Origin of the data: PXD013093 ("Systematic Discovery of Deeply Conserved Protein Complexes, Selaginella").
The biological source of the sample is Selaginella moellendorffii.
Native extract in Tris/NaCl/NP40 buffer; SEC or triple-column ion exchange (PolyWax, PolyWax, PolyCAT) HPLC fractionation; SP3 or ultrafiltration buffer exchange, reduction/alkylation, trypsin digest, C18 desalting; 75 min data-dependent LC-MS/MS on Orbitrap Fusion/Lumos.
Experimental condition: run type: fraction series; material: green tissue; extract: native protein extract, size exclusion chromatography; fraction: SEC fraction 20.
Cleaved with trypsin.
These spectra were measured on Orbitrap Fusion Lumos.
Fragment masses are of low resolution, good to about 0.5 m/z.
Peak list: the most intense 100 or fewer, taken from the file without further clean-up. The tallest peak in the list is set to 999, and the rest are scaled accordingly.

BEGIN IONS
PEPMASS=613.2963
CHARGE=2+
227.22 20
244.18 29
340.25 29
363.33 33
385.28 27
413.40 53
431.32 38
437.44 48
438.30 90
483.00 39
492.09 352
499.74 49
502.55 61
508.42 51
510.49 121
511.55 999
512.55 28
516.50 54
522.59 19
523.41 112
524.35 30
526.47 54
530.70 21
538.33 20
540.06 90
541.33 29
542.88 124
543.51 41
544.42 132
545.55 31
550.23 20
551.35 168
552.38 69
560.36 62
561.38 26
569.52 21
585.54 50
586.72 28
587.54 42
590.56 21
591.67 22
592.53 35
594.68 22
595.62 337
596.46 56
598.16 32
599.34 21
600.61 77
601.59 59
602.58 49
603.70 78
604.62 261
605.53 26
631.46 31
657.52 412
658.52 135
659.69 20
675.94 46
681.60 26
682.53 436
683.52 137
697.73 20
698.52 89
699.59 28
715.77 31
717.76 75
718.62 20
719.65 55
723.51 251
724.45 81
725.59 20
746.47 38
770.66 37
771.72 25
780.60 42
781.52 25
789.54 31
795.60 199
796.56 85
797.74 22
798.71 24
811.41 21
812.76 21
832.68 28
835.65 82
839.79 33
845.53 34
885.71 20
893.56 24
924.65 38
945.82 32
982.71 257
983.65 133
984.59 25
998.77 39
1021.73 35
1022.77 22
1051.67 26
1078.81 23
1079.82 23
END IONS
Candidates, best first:
- FGPELSSAFDR, 0.99
Modified residues: none
Precursor mass error: +0.4 ppm
Measured neutral mass: 1224.578 Da
Order not shown by the fragments: F9-D10
Fragment matches: b4-H2O = 413.40 | b4 = 431.32 | y3 = 437.44 | y4 = 508.42 | y9(2+) = 511.55 | b5-H2O = 526.47 | y10(2+) = 540.06 | b5 = 544.42 | b5+i = 545.55 | y5 = 595.62 | y5+i = 596.46 | prec-H2O(2+) = 604.62 | b6 = 631.46 | y6 = 682.53 | y6+i = 683.52 | b8 = 789.54 | y7 = 795.60 | y7+i = 796.56 | y8 = 924.65 | y9 = 1021.73 | y9+i = 1022.77 | b10 = 1051.67